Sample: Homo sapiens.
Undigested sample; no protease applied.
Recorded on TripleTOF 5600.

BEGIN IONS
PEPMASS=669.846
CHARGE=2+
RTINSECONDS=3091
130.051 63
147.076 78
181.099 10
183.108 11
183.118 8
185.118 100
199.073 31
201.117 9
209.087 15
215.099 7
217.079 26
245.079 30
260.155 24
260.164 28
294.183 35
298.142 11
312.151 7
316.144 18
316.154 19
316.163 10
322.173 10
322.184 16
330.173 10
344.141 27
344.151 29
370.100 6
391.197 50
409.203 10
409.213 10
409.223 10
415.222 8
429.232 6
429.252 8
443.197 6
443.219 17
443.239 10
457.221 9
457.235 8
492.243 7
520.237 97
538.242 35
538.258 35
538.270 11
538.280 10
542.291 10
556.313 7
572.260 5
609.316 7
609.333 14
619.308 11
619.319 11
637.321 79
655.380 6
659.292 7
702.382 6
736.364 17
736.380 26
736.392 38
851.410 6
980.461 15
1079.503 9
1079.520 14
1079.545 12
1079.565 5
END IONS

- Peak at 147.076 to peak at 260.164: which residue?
  Delta = 113.088; match: leucine or isoleucine (L/I) (residue mass 113.084).

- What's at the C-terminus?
  Q (glutamine).

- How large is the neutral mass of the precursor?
  Applying (m/z − 1.00728) × 2 yields 1337.677 Da.

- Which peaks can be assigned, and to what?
  130.051 [y1-NH3+], 147.076 [y1+], 181.099 [a2+], 245.079 [internal DE], 260.164 [y2+], 294.183 [a3+], 298.142 [internal SEV-H2O], 316.154 [internal SEV], 322.173 [b3+], 391.197 [b4-H2O+], 409.213 [b4+], 415.222 [internal SEVV], 520.237 [b5-H2O+], 538.258 [b5+], 619.308 [b6-H2O+], 637.321 [b6+], 736.392 [b7+], 851.410 [b8+], 980.461 [b9+], 1079.520 [b10+]

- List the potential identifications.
  (-17.03)-QPISEVVDEVIQ (firm, 99%)

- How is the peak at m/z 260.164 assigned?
  The peak at m/z 260.164 is y2+: the last 2 residues (IQ), charge 1+.